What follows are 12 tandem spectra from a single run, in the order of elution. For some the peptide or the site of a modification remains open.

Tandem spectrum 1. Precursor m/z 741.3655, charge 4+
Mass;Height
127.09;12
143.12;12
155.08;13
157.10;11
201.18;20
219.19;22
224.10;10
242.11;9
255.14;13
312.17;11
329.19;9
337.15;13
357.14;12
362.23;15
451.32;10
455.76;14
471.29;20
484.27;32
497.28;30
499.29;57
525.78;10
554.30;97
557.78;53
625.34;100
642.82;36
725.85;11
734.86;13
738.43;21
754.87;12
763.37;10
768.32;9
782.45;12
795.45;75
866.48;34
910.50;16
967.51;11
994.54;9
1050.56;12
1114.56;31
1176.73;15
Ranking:
- (+304.21)-GHP(+15.99)GLQGM(+15.99)P(+15.99)GPSGPSGDSGAAGIAGPAGPR - 0.70
Interpreted peaks:
625.34: y7
554.30: y6
795.45: y9
499.29: b2
557.78: b8 2+
642.82: b10 2+
866.48: y10
484.27: b7 2+
1114.56: b8
497.28: y5
738.43: y8
471.29: a2
910.50: b6
362.23: b1
455.76: b6 2+
734.86: b12 2+
155.08: GP internal
255.14: y2-NH3
357.14: PSGD internal
1050.56: b8-CH4SO
127.09: GP-CO internal
782.45: b5
725.85: b12-H2O 2+
967.51: b7
312.17: y3-NH3
224.10: GPS-H2O internal
763.37: b13 2+
994.54: y12
242.11: GPS internal
329.19: y3

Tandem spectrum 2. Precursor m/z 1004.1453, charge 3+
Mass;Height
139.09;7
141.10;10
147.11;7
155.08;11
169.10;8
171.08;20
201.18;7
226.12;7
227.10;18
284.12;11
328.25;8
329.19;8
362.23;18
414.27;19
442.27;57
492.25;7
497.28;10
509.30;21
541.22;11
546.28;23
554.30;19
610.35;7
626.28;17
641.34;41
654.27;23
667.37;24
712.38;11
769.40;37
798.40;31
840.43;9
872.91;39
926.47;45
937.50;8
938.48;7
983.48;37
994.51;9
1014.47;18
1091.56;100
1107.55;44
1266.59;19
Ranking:
- (+304.21)-GFTGMQGP(+15.99)P(+15.99)GPP(+15.99)GPSGEP(+15.99)GPAGASGPAGPR - 0.25
- (+304.21)-GFTGMQGP(+15.99)P(+15.99)GPP(+15.99)GP(+15.99)SGEPGPAGASGPAGPR - 0.25
- (+304.21)-GFTGMQGP(+15.99)P(+15.99)GP(+15.99)P(+15.99)GPSGEPGPAGASGPAGPR - 0.25
Same sequence; the site is what is uncertain.
Interpreted peaks (top candidate):
926.47: b6
1107.55: y13
641.34: y7
872.91: y20 2+
983.48: b7
769.40: y9
798.40: b5
667.37: b4
509.30: b2
171.08: GP(+15.99) internal
554.30: y6
1266.59: b10
1014.47: y23 2+
227.10: P(+15.99)P(+15.99) internal
362.23: b1
155.08: GP internal
284.12: GP(+15.99)P(+15.99) internal
541.22: P(+15.99)GPSGE internal
712.38: y8
497.28: y5
141.10: PA-CO internal
840.43: y10
994.51: y12
329.19: y3
937.50: y11
169.10: PA internal
610.35: b3
226.12: GPA internal

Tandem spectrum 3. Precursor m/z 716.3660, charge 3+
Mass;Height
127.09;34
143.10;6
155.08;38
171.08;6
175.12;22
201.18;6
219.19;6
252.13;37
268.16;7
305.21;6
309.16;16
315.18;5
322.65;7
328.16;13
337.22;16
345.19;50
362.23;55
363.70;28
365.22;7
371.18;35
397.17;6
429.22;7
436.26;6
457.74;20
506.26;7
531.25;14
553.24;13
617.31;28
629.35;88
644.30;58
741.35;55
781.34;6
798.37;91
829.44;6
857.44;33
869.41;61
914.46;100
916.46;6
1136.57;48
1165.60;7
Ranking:
- (+304.21)-GPP(+15.99)GPMGPPGLAGPP(+15.99)GEP(+15.99)GR - 0.70
Interpreted peaks:
914.46: b7
798.37: y8
629.35: b4
869.41: y9
644.30: y6
362.23: b1
741.35: y7
345.19: y3
1136.57: y12
155.08: GP internal
252.13: GPP internal
371.18: y7 2+
127.09: GP-CO internal
857.44: b6
617.31: y13 2+
175.12: y1
309.16: GPPG internal
531.25: y5
328.16: y3-NH3
553.24: PP(+15.99)GPMG internal
365.22: PPGL internal
1165.60: b10
268.16: PGL internal
322.65: y6 2+
397.17: PP(+15.99)GE internal
436.26: PPGLA internal
171.08: P(+15.99)G internal
305.21: whole tag
781.34: y8-NH3

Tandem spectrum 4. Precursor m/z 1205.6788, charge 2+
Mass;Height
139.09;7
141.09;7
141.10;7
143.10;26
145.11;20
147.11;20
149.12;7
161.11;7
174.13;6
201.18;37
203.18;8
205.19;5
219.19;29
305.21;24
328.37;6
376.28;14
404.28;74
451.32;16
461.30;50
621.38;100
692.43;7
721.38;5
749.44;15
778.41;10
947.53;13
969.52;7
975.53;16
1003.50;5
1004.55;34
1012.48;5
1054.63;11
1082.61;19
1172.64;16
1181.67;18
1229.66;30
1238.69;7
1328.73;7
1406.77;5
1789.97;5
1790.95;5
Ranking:
- (+304.21)-VGPP(+15.99)GPSGIVGPAGPTGAP(+15.99)GK(+304.21) - 0.60
Interpreted peaks:
621.38: y3
404.28: b1
461.30: b2
1004.55: y8
1229.66: y11
305.21: whole tag
1082.61: b9
1181.67: b10
1172.64: y10
451.32: y1
975.53: y19 2+
749.44: y5
376.28: a1
947.53: y7
1238.69: b11
969.52: b8
1328.73: y12
692.43: y4
1789.97: b18
1406.77: b13

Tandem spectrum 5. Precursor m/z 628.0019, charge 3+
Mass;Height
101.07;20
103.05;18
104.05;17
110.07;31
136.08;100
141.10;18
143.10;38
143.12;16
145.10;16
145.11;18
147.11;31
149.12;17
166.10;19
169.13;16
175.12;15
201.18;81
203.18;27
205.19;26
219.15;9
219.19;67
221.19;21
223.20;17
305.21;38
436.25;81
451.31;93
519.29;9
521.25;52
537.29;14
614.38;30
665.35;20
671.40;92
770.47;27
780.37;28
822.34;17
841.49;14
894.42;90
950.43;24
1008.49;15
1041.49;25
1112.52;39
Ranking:
- (+304.21)-MTQN(+0.98)NFAVGYK(+304.21) - 0.95
Molecular formula: C70[13C]14H132N20[15N]2O24S | Precursor error: -4.1 ppm | Share of listed intensity explained: 55% | Bond coverage: 10 of 10
Interpreted peaks:
136.08: immonium Y
451.31: y1
671.40: y3
894.42: b5
436.25: b1
1112.52: b7
305.21: whole tag
614.38: y2
780.37: b4
770.47: y4
1041.49: b6
101.07: immonium Q
665.35: b3
104.05: immonium M
841.49: y5
537.29: b2
519.29: b2-H2O

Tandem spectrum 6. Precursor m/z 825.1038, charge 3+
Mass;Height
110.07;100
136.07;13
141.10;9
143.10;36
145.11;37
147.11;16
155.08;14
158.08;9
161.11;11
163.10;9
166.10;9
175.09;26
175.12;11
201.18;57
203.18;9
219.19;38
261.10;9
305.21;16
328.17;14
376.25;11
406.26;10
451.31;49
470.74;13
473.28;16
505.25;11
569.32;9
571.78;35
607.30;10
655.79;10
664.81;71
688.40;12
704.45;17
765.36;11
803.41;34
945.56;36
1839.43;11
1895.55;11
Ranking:
- (+304.21)-TYFSHW(+15.99)ADLSPGSGPVK(+304.21) - 0.70
Interpreted peaks:
110.07: immonium H
664.81: b8 2+
451.31: y1
945.56: y7
571.78: b6 2+
803.41: b4
704.45: y4
473.28: y7 2+
305.21: whole tag
155.08: PG internal
470.74: b5 2+
136.07: immonium Y
688.40: a3
607.30: b7 2+
406.26: b1
569.32: b2

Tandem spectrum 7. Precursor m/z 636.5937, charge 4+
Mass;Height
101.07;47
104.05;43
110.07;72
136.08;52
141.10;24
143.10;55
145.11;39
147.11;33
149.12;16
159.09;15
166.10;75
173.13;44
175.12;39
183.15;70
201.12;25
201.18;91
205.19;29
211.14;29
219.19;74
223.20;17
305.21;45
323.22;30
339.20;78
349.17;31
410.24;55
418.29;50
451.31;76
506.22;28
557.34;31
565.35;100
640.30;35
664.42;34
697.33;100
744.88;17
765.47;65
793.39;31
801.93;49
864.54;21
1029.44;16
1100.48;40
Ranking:
- (+304.21)-M(+15.99)GMGMGSGAVAPIQAVTVNK(+304.21) - 0.60
- (+304.21)-MGM(+15.99)GMGSGAVAPIQAVTVNK(+304.21) - 0.30
Same sequence; the site is what is uncertain.
Interpreted peaks (top candidate):
565.35: y2
697.33: b4
339.20: PIQ internal
451.31: y1
765.47: y4
410.24: APIQ internal
101.07: immonium Q
305.21: whole tag
104.05: immonium M
1100.48: b9
640.30: b3
664.42: y3
864.54: y5
1029.44: b8

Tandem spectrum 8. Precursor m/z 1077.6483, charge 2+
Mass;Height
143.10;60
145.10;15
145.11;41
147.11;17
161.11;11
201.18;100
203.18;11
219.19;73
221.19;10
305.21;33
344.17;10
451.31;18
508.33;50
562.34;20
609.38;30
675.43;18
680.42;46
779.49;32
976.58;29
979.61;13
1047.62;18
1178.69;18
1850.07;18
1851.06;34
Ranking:
- K(+304.21)ELSTIAQSIVATGK(+304.21) - 0.90
- (+304.21)-KELSTIAQSIVATGK(+304.21) - 0.05
Same sequence; the site is what is uncertain.
Molecular formula: C81[13C]14H168N24[15N]2O29 | Precursor error: -2.8 ppm | Share of listed intensity explained: 45% | Bond coverage: 10 of 14
Interpreted peaks (top candidate):
508.33: y2
680.42: y4
305.21: whole tag
779.49: y5
609.38: y3
976.58: b6
562.34: b2
1178.69: y9
1047.62: b7
451.31: y1
675.43: b3
979.61: y7

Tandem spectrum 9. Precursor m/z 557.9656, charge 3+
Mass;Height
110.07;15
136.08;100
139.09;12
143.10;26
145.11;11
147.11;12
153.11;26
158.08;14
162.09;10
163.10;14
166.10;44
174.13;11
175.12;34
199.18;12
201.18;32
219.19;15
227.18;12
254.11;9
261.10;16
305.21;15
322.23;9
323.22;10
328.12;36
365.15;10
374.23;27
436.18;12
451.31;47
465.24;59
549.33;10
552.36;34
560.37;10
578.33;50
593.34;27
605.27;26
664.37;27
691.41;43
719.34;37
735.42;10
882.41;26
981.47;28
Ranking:
- (+304.21)-C(+57.02)LIVYPW(+31.99)TQR - 0.85
Molecular formula: C69[13C]7H118N19[15N]O20S | Precursor error: -0.4 ppm | Share of listed intensity explained: 44% | Bond coverage: 6 of 9
Interpreted peaks:
136.08: immonium Y
465.24: b1
578.33: b2
691.41: b3
719.34: y5
175.12: y1
981.47: y7
605.27: y4-NH3
882.41: y6
227.18: LI internal
199.18: LI-CO internal

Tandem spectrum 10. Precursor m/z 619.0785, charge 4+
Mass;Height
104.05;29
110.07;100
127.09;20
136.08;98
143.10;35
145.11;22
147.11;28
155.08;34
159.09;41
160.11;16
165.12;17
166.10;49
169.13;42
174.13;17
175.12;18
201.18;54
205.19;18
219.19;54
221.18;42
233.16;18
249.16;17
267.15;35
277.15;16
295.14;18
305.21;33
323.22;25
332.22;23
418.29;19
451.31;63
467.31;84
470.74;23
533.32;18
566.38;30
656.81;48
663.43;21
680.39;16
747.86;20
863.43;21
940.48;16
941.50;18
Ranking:
- (+304.21)-TYFSHWADLSPGSGP(+15.99)VK(+304.21) - 0.30
Interpreted peaks:
110.07: immonium H
136.08: immonium Y
451.31: y1
656.81: b8 2+
159.09: immonium W
305.21: whole tag
470.74: b5 2+
332.22: y3 2+
663.43: y3
747.86: b10-H2O 2+
940.48: b5

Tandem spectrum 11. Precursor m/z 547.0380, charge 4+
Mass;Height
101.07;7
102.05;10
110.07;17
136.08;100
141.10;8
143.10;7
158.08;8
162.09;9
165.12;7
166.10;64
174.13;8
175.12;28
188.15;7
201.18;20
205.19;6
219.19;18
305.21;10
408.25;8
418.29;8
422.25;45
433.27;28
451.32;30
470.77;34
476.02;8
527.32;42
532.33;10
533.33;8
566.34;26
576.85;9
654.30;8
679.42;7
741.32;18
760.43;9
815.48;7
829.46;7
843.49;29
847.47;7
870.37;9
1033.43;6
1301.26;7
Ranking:
- (+304.21)-RPEGVPLVYESFNW(+31.99)R - 0.85
Molecular formula: C93[13C]7H149N26[15N]O28 | Precursor error: -1.9 ppm | Share of listed intensity explained: 50% | Bond coverage: 8 of 14
Interpreted peaks:
136.08: immonium Y
422.25: b5 2+
527.32: b7 2+
470.77: b6 2+
843.49: b5
175.12: y1
741.32: y5
102.05: immonium E
305.21: whole tag
870.37: y6
576.85: b8 2+
654.30: y4
1033.43: y7

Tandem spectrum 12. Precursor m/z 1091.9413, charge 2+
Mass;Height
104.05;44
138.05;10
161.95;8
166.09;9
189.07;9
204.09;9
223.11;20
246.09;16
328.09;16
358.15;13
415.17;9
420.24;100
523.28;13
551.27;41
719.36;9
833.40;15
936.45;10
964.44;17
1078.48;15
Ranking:
- (+304.21)-DMPAGGMGGMGGM(+15.99)GGMGGMGF - 0.25
- (+304.21)-DMPAGGMGGMGGMGGM(+15.99)GGMGF - 0.25
- (+304.21)-DMPAGGMGGM(+15.99)GGMGGMGGMGF - 0.25
- (+304.21)-DMPAGGMGGMGGMGGMGGM(+15.99)GF - 0.15
Same sequence; the site is what is uncertain.
Interpreted peaks (top candidate):
420.24: b1
104.05: immonium M
551.27: b2
964.44: b7
833.40: b6
1078.48: b9
523.28: a2
936.45: a7
719.36: b4
166.09: y1
189.07: GM internal

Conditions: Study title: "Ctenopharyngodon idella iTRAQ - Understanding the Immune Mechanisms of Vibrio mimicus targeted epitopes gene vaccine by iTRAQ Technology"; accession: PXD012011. The sample analysed here came from Ctenopharyngodon idella. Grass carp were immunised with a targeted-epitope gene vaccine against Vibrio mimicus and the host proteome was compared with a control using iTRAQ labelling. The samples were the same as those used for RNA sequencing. Cleaved with trypsin. What were the spectra measured on? Q Exactive.